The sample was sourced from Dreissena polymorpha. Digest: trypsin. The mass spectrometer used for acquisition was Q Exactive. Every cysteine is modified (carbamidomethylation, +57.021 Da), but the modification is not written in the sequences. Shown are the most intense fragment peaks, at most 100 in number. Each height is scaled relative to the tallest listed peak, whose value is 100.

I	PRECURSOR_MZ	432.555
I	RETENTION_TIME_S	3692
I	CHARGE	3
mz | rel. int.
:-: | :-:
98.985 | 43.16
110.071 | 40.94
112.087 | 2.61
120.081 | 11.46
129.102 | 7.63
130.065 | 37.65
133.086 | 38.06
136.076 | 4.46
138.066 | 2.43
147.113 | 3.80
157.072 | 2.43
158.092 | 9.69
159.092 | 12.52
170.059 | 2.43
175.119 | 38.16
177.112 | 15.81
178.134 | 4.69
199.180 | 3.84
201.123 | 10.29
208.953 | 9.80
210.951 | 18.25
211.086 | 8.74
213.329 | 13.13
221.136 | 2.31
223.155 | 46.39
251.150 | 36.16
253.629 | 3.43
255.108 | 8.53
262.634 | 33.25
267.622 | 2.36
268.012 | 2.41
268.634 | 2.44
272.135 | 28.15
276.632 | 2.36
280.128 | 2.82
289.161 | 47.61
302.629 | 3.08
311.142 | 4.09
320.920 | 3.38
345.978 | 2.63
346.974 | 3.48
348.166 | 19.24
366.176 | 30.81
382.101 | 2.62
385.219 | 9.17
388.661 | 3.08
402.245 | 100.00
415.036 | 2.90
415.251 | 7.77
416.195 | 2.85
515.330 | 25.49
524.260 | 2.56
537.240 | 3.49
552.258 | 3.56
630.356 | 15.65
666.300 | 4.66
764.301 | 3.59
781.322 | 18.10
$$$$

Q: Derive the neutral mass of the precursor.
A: With 1.00728 as the proton mass, (m/z − 1.00728) × 3 = 1294.643 Da.

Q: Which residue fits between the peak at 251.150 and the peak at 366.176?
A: The residue matching the gap of 115.026 is aspartate (D), residue mass 115.027.

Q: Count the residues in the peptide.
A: 10 residues long.

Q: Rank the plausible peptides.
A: HIDWNDLINR
P(correct): 99%

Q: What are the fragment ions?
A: imm. H 110.071, imm. R-17 112.087, y1-17 158.092, imm. W 159.092, y1 175.119, a2 223.155, b2 251.150, y2-17 272.135, b4^2 276.632, y2 289.161, b3-18 348.166, b3 366.176, y3-17 385.219, y3 402.245, y4 515.330, a4 524.260, b4 552.258, y5 630.356, b5 666.300, b6-17 764.301, b6 781.322

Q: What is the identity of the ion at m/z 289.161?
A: The ion y2 gives the peak at m/z 289.161; it corresponds to the last 2 residues (NR), charge 1+.